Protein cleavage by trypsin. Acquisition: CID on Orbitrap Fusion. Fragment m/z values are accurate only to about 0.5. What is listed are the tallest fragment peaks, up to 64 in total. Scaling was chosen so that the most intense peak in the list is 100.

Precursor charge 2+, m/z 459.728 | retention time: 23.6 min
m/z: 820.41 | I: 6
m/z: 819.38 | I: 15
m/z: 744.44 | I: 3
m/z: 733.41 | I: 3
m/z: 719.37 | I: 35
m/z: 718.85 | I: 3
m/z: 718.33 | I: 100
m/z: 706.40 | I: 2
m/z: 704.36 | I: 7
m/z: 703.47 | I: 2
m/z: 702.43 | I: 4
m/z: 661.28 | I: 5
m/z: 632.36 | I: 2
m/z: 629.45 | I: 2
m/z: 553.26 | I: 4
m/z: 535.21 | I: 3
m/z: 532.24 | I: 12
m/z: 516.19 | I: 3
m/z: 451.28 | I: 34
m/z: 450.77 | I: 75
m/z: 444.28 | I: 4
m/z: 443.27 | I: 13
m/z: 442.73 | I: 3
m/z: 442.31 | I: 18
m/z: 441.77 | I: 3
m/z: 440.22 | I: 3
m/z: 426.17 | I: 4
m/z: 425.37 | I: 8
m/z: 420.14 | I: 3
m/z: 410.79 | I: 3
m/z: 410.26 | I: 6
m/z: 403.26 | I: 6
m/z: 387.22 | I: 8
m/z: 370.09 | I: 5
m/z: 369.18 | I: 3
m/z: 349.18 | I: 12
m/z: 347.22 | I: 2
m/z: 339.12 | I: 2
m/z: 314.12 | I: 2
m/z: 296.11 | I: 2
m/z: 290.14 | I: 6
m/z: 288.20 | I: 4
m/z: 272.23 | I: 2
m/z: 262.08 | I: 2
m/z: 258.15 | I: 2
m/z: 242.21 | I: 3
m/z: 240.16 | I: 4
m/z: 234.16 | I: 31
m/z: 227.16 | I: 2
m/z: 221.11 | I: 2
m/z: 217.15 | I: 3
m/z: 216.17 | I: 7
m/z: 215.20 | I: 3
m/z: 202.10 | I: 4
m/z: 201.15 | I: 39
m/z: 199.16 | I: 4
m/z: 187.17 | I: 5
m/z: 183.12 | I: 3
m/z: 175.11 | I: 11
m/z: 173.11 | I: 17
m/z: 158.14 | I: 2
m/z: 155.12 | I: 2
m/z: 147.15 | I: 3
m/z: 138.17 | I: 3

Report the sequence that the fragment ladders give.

The precursor ion at m/z 459.728 carries charge 2+, so its neutral mass is 917.441 Da.

y ions read from the C-terminal end; the starting point is water plus a proton (19.018):
y1 175.11: +156.09 = R
y2 290.14: +115.03 = D
y3 403.26: +113.12 = L/I
y4 532.24: +128.98 = E
y5 661.28: +129.04 = E
y6 718.33: +57.05 = G
y7 819.38: +101.05 = T
MH+ minus the last y ion: 99.07 = V

b ions in order from the N-terminus, measured from a proton (1.007):
b2 201.15: +200.14 = a gap (could be A + E, or L/I + S, or T + V, in either order)
b3 258.15: +57.00 = G
b4 387.22: +129.07 = E
b5 516.19: +128.97 = E
b6 629.45: +113.26 = L/I
b7 744.44: +114.99 = D
Between the last b ion and the whole peptide (MH+ - H2O): 156.00 = R

The matching peptide is VTGEELDR; 917.445 Da is its calculated mass. The steps do not tell L from I, so the letters chosen there are not shown by the ladders.

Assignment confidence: 99%
Fragment annotation: 718.33 (y(6)); 450.77 (p-H2O++); 201.15 (b(2)); 173.11 (a(2)); 819.38 (y(7)); 532.24 (y(4)); 175.11 (y(1)); 387.22 (b(4)); 820.41 (y(7) isotope); 290.14 (y(2)); 403.26 (y(3)); 661.28 (y(5)); 240.16 (b(3)-H2O); 516.19 (b(5)); 369.18 (b(4)-H2O); 183.12 (b(2)-H2O); 744.44 (b(7)); 272.23 (y(2)-H2O); 158.14 (y(1)-NH3); 629.45 (b(6)); 258.15 (b(3))